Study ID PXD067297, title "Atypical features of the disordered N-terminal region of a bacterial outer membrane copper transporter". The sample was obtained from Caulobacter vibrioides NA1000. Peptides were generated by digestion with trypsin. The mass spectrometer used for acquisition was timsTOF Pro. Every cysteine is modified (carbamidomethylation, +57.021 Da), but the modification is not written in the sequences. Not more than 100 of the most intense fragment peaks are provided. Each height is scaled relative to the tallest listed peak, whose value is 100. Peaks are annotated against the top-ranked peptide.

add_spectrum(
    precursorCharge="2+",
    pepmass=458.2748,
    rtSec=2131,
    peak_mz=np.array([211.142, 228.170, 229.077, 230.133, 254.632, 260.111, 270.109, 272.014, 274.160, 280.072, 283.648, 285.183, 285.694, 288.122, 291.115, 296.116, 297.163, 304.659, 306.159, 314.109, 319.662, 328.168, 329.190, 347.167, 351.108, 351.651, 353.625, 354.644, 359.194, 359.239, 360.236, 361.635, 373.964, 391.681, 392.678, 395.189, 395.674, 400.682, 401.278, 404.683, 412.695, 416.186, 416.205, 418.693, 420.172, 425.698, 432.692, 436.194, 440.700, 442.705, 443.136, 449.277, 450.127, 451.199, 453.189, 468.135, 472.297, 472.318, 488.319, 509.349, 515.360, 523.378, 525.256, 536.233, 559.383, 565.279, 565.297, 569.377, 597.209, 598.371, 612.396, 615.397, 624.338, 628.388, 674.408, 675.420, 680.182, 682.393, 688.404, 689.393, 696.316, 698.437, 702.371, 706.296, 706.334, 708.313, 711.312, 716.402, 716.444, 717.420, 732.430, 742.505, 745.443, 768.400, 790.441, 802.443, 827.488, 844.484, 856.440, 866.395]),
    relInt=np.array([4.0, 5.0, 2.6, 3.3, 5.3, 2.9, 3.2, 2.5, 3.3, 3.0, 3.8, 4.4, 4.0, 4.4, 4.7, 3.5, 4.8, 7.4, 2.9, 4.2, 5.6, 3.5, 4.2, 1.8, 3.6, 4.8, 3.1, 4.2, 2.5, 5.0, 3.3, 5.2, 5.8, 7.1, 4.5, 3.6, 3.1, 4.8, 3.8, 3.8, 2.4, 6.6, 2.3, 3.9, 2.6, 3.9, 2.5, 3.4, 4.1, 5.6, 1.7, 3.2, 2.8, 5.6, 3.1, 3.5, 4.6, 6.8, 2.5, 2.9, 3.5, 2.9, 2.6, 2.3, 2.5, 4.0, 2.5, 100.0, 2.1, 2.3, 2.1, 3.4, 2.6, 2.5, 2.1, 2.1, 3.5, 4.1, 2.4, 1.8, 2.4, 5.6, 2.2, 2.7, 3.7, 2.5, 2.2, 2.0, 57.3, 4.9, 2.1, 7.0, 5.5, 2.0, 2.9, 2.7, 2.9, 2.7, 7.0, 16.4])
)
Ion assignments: 359.24 = y3 | 472.32 = y4 | 569.38 = y5 | 716.44 = y6 | 347.17 = b3 | 827.49 = y7-NH3 | 449.28 = precursor-H2O²⁺
First choice: AQFPILAR
Confidence: probable, 90%
Calculated mass: 914.5338 Da
Intensity explained: 34%
Protein: Cysteine desulfurase (CCNA_01936, A0A0H3CAQ0)
Observed mass: 914.535 Da
Residues whose order the peaks leave open: A1-Q2, L6-R8